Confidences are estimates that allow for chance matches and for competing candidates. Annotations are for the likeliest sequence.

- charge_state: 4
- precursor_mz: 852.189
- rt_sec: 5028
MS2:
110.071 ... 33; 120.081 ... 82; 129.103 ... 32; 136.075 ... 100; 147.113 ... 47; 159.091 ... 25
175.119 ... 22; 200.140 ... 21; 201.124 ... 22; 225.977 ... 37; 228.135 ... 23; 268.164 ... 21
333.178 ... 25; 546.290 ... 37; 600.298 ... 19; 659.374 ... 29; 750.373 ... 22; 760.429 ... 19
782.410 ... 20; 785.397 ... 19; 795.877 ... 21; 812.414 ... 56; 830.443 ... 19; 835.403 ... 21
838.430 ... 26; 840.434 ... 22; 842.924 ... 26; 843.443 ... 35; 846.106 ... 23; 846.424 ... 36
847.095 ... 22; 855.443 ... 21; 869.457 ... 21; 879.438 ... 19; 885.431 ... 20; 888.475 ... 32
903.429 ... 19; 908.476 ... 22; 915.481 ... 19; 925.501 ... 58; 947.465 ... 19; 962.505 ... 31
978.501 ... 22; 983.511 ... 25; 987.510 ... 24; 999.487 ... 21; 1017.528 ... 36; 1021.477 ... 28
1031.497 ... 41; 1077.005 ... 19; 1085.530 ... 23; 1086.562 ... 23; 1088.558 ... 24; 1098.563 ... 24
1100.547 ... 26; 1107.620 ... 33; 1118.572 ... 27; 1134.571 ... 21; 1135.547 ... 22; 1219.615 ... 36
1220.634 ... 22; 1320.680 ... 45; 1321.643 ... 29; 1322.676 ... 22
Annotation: 147.113 y1+, 333.178 y3+, 546.290 y5+, 659.374 y6+, 760.429 y7+, 888.475 y8+, 1017.528 y9+, 1118.572 y10+, 1219.615 y11+, 1320.680 y12+, 812.414 b8+, 925.501 b9+, 1088.558 b10+, 129.103 y1-H2O+, 200.140 y2-H2O+, 201.124 y2-NH3+, 1100.547 y10-H2O+, 1086.562 y20-NH3++, 908.476 b9-NH3+, 136.075 imm(Y)
Putative peptide: TPAISDLNLYEQTGLENILTTTEQTINVDAK
Estimated confidence: 90%
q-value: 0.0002
Measured neutral mass: 3404.727 Da

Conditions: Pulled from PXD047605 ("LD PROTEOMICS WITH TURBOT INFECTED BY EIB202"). Origin (species): Scophthalmus maximus. Peptides were produced with trypsin as the protease. Setup: Q Exactive HF, HCD.